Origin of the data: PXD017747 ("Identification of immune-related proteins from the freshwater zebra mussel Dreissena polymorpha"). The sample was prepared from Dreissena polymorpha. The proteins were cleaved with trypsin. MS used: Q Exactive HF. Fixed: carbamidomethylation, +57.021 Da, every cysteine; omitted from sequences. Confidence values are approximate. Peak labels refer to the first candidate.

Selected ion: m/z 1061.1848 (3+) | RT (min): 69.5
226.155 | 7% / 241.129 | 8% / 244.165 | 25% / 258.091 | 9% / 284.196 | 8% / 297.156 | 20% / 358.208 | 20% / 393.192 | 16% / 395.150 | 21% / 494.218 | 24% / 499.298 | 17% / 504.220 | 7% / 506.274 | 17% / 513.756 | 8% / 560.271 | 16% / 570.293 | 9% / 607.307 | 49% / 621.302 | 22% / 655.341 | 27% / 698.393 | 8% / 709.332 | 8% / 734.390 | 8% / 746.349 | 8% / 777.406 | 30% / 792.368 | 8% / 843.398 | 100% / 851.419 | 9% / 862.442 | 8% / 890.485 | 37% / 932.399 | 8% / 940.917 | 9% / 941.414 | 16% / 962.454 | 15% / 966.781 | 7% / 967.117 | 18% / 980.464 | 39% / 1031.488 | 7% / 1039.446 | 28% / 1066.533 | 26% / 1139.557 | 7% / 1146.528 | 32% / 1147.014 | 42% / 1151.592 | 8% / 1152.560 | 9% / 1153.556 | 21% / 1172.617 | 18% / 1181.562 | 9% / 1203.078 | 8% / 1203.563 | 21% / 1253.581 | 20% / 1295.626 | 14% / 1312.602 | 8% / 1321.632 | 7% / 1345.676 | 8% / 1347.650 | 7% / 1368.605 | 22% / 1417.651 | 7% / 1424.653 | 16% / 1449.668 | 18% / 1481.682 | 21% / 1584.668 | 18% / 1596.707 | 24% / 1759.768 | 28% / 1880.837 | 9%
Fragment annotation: 244.165 is y2+, 358.208 is y3+, 560.271 is y5+, 746.349 is y6+, 843.398 is y7+, 980.464 is y8+, 1253.581 is y10+, 1368.605 is y11+, 1481.682 is y12+, 1596.707 is y13+, 1759.768 is y14+, 1146.528 is y19++, 1203.078 is y20++, 1449.668 is y24++, 966.781 is y24+++, 284.196 is b3+, 777.406 is b7+, 890.485 is b8+, 1172.617 is b11+, 655.341 is b12++, 226.155 is y2-H2O+, 962.454 is y8-H2O+, 1312.602 is y22-NH3++, 258.091 is int(PC), 395.150 is int(PCH), 494.218 is int(PCHV), 967.117 is y24+++ isotope
Leading candidate: GLLPCHVLPGQHLYDIDCIHPWSDNPK
Match probability: 99%
Explained intensity: 54%; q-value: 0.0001; Stretches of unproven order: G1-L3, P4-V7, P9-Q11, C18-I19, S23-D24, P26-K27